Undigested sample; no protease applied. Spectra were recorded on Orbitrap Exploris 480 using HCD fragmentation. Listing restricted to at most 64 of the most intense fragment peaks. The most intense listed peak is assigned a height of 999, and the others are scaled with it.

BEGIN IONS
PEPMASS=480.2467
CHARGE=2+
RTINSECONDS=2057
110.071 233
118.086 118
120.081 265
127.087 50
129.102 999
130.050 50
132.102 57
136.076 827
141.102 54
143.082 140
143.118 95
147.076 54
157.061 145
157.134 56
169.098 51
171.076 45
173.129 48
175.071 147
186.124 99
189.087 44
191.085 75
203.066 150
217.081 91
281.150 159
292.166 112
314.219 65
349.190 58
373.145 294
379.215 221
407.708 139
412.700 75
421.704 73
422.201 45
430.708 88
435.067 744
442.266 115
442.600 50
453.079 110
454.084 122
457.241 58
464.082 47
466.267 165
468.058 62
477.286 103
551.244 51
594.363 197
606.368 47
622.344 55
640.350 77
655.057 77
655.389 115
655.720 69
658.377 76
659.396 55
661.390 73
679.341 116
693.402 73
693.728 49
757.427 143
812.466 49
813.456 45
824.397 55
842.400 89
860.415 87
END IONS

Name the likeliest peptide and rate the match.
SDYKGKYV
Match probability: 0.99

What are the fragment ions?
y1 at 118.09, y2 at 281.15, y4 at 466.27, y5 at 594.36, y6 at 757.43, y6(2+) at 379.22, b2 at 203.07, b5 at 551.24, b6 at 679.34, b7 at 842.40, b7(2+) at 421.70, b7-H2O at 824.40, b7-H2O(2+) at 412.70, a2 at 175.07, internal KGK at 314.22, internal YKG at 349.19, internal YKGK at 477.29, imm. Y at 136.08

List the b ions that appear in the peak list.
b2, b5, b6 and b7.

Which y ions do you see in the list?
y1, y2, y4, y5 and y6.

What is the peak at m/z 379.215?
Identity of m/z 379.215: y6(2+) - the last 6 residues (YKGKYV), charge 2+.

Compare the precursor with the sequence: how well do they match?
Against the calculated m/z of 480.2453, the error is +3.0 ppm.